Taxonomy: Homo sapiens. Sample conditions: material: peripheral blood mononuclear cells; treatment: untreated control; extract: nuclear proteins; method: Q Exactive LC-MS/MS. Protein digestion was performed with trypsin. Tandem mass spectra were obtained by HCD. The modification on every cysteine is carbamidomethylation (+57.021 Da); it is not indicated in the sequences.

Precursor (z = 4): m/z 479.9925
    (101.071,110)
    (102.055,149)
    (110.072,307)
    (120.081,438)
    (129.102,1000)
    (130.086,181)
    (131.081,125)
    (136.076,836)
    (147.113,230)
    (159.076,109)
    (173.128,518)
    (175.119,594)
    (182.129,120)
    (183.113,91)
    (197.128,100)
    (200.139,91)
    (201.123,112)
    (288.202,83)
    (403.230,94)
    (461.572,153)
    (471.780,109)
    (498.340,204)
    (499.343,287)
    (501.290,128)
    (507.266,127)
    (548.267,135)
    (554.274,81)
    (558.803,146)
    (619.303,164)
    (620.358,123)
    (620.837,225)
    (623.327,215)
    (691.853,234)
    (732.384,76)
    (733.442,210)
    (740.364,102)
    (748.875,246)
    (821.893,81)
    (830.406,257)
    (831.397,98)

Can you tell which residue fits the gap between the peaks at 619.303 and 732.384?
The step is 113.081; leucine or isoleucine (L/I) has residue mass 113.084 and matches it.

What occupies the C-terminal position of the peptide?
It is arginine (R).

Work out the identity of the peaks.
175.119 = y1 +R, 403.230 = y3 +LD, 619.303 = y5 +SE, 732.384 = y6 +I, 501.290 = y8++ +RI, 558.803 = y9++ +D, 623.327 = y10++ +E, 691.853 = y11++ +H, 461.572 = y11+++, 748.875 = y12++ +N, 830.406 = y13++ +Y, 159.076 = b2 +TG, 740.364 = y12-NH3++, 821.893 = y13-NH3++, 131.081 = a2, 173.128 = int(IS-CO), 183.113 = int(IS-H2O), 201.123 = int(IS), 102.055 = immonium E, 110.072 = immonium H, 136.076 = immonium Y

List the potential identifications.
  TGVYNHEDRIISELDR | confident, 99%

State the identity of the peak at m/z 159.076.
The annotation at m/z 159.076 is b2, which stands for the first 2 residues (TG), charge 1+.

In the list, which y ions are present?
y1, y3, y5, y6, y8, y9, y10, y11, y12 and y13.

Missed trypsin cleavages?
1, namely after R9.

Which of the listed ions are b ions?
b2.